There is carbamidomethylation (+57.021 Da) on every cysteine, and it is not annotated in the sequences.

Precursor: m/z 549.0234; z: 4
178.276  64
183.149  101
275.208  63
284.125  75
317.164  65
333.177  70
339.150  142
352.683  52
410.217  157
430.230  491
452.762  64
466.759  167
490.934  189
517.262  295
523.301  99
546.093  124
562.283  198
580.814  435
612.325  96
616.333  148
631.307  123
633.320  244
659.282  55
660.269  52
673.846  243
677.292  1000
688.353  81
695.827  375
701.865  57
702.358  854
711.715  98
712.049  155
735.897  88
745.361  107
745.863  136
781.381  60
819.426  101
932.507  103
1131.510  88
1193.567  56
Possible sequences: {"MKGDYYRYLAEVAAGDDKK": 0.90}
Modified residues: none | Elemental formula: C97H149N25O31S | Monoisotopic mass: 2192.0572 Da | Bond coverage: 7 of 18 | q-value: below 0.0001 | Neutral mass: 2192.064 Da
Peak assignments: 275.208 = y2, 562.283 = y5, 633.320 = y6, 352.683 = y7²⁺, 317.164 = b3, 631.307 = b10²⁺, 695.827 = b11²⁺, 745.361 = b12²⁺, 745.863 = b12²⁺ 13C
Probably co-isolated: PIWRHEILDADGICSPGEK (4+), giving 333.177 = y3, 430.230 = y4, 517.262 = y5, 677.292 = y6, 819.426 = b6, 932.507 = b7

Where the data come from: The study's record names Homo sapiens and Mus musculus. Conditions of this sample: genotype: JMJD5 catalytically dead mutant. The digesting enzyme was trypsin. Acquired on Orbitrap Fusion Lumos with HCD.